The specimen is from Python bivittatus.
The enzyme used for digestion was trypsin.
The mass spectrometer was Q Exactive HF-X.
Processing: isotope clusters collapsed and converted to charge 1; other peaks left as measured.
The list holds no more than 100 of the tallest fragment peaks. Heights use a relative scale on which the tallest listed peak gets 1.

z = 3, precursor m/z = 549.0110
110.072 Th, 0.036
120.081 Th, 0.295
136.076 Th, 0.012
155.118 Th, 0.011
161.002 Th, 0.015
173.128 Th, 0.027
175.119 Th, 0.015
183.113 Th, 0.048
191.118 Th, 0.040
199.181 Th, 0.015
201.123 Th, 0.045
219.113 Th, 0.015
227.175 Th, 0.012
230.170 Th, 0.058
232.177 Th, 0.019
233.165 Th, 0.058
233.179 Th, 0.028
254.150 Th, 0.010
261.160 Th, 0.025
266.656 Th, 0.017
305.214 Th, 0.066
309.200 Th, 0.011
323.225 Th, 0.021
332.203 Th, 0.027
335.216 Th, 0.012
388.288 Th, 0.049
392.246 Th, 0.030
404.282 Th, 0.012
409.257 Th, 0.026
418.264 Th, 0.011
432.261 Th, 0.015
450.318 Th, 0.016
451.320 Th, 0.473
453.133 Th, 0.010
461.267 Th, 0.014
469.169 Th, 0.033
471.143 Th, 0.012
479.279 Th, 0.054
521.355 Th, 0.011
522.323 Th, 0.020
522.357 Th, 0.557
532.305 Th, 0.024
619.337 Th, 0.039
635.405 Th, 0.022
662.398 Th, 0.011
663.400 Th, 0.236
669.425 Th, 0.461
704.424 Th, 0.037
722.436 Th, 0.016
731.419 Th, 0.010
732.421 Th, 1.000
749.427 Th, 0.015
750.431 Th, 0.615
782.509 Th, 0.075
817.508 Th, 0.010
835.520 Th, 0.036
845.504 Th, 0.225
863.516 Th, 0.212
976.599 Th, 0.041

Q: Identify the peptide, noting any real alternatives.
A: [+304.2071]-SSAISLLFAK[+304.2071]
ID confidence: 99%

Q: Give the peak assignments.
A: 120.081 -> imm. F, 173.128 -> IS-CO internal, 183.113 -> IS-H2O internal, 191.118 -> FA-CO internal, 199.181 -> LL-CO internal, 201.123 -> IS internal, 219.113 -> FA internal, 227.175 -> LL internal, 233.165 -> LF-CO internal, 261.160 -> LF internal, 305.214 -> whole tag, 335.216 -> y3++, 392.246 -> b1, 451.320 -> y1, 461.267 -> b2-H2O, 479.279 -> b2, 522.323 -> a3, 522.357 -> y2, 532.305 -> b3-H2O, 635.405 -> a4, 663.400 -> b4, 669.425 -> y3, 722.436 -> a5, 732.421 -> b5-H2O, 750.431 -> b5, 782.509 -> y4, 835.520 -> a6, 845.504 -> b6-H2O, 863.516 -> b6, 976.599 -> b7

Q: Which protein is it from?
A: Elongation factor-like 1 (EFL1, A0A9F5J113), residues 72 to 81.

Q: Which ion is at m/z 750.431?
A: The peak at m/z 750.431 comes from b5, that is, the first 5 residues (SSAIS), charge 1+.

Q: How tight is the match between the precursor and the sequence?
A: The calculated m/z equals 549.0109; accordingly, the error equals +0.3 ppm.

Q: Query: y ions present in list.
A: y1, y2, y3 and y4.